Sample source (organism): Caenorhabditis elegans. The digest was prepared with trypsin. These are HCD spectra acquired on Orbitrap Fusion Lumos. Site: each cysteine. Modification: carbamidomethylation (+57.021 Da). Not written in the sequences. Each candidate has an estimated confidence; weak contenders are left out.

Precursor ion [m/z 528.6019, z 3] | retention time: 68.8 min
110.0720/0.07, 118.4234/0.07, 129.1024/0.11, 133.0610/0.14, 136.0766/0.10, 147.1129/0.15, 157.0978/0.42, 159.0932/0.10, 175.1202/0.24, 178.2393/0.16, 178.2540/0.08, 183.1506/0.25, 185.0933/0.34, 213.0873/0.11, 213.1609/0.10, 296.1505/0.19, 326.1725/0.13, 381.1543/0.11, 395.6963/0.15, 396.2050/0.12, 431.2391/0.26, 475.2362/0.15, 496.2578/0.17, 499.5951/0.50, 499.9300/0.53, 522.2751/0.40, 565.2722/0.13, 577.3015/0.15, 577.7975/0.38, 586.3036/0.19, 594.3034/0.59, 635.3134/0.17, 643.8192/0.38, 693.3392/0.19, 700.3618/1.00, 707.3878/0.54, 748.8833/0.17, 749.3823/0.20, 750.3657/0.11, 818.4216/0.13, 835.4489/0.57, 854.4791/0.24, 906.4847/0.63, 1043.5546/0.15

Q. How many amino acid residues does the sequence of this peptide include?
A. 13 amino acid residues.

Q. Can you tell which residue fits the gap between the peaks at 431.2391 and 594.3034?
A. The residue matching the gap of 163.0643 is tyrosine (Y), residue mass 163.0633.

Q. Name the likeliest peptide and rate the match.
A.
1. SPLDQHAQLYQQR | 0.99

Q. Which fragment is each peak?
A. {"700.3618": "y11(2+)", "906.4847": "y7", "594.3034": "y4", "835.4489": "y6", "707.3878": "y5", "499.9300": "y12(3+) iso1", "499.5951": "y12(3+)", "157.0978": "a2", "522.2751": "y8(2+)", "643.8192": "y10(2+)", "577.7975": "y9-NH3(2+)", "185.0933": "b2", "431.2391": "y3", "175.1202": "y1", "749.3823": "y12(2+) iso1", "586.3036": "y9(2+)", "748.8833": "y12(2+)", "326.1725": "internal PLD", "818.4216": "y6-NH3", "381.1543": "internal DQH", "136.0766": "Imm-Y", "110.0720": "Imm-H"}